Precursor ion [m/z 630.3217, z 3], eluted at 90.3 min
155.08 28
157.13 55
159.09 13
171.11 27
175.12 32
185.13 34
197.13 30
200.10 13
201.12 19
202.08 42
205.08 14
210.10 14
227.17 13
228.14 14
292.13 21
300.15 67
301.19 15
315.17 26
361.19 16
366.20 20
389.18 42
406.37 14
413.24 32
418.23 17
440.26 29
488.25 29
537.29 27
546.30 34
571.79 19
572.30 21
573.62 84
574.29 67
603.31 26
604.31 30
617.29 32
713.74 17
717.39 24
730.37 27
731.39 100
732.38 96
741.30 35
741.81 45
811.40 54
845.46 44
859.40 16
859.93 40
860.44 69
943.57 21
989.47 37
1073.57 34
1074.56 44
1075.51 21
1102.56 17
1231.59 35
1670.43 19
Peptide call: GIPGYAVELEEPEKETK (0.99)
Modifications: none; Chemical formula: C84H133N19O30; Calculated monoisotopic mass: 1887.9466 Da; Mass error: -1.7 ppm; Intensity explained: 39%; Bonds covered: 8 of 16; From protein: Large ribosomal RNA subunit accumulation protein YceD (aq_1103, O67188); Location: 140-156; Organism: Aquifex aeolicus; Order not fixed by the main ion series: G1-I2, G4-Y5, A6-V7, P12-K17
Fragment ions:
ion	m/z
b2	171.11
internal-GYA	292.13
internal-AVE	300.15
y6++	366.20
internal-PGYA	389.18
internal-AVEL	413.24
b5	488.25
y15+++	573.62
internal-PGYAVE	617.29
y6	731.39
y14++	811.40
y15++	859.93
y7	860.44
y8	989.47
y9	1102.56
y10	1231.59

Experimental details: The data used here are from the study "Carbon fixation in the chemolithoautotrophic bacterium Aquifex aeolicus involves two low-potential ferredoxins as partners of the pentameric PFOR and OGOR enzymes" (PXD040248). Material from Aquifex aeolicus was analysed. Sample details: strain: VF5; material: cells; medium: SME mineral medium with H2/CO2 and thiosulfate; time: late exponential phase; extract: soluble fraction. The digesting enzyme was trypsin. Recorded with HCD fragmentation (instrument: Q Exactive).